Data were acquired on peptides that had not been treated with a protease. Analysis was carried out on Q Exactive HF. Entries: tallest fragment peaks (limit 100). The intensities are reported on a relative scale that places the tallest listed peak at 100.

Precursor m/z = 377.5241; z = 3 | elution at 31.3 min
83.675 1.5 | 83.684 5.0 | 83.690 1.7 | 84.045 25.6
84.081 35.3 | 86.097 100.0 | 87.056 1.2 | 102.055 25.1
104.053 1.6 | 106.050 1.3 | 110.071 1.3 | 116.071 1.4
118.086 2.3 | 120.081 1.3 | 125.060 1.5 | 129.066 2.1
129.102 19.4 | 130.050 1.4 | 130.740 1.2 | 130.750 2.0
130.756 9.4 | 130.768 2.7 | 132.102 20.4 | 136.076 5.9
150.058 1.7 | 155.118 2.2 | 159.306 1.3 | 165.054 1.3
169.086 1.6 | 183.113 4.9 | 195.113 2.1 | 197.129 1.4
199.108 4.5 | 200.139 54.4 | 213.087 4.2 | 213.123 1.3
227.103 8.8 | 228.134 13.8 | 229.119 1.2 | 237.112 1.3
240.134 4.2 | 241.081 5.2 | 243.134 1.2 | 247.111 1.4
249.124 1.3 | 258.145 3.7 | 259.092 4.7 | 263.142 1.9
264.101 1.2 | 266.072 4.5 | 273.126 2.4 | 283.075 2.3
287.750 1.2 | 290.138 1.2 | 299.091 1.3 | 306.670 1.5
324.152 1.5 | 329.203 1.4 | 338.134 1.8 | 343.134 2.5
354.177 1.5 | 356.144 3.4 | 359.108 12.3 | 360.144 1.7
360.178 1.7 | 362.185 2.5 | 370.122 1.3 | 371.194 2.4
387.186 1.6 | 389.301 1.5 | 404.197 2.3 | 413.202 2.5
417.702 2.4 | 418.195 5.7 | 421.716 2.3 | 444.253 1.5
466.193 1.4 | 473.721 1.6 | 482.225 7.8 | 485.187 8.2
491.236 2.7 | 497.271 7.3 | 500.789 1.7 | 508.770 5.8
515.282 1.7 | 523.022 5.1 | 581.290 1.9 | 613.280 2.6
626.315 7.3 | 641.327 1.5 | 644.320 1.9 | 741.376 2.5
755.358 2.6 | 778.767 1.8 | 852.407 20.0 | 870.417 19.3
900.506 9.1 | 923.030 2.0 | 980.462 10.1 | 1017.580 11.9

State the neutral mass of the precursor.
First m/z − 1.00728, then × 3: 1129.550 Da.

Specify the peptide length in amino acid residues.
Length: 9 residues.

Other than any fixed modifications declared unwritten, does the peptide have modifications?
No, none to report.

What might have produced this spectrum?
KEKEPEEEL
ID confidence: 0.99

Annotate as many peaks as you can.
84.045 → imm E-H2O
84.081 → imm K-NH3
86.097 → imm L/I
102.055 → imm E
132.102 → y(1)
240.134 → b(2)-H2O
243.134 → y(2)-H2O
258.145 → b(2)
306.670 → b(5)++
338.134 → int EPE-H2O
356.144 → int EPE
362.185 → b(6)-H2O++
371.194 → b(6)++
387.186 → int EKE
485.187 → int EPEE
497.271 → b(4)-H2O
515.282 → b(4)
741.376 → b(6)
852.407 → b(7)-H2O
870.417 → b(7)

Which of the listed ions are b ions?
b2, b4, b5, b6 and b7.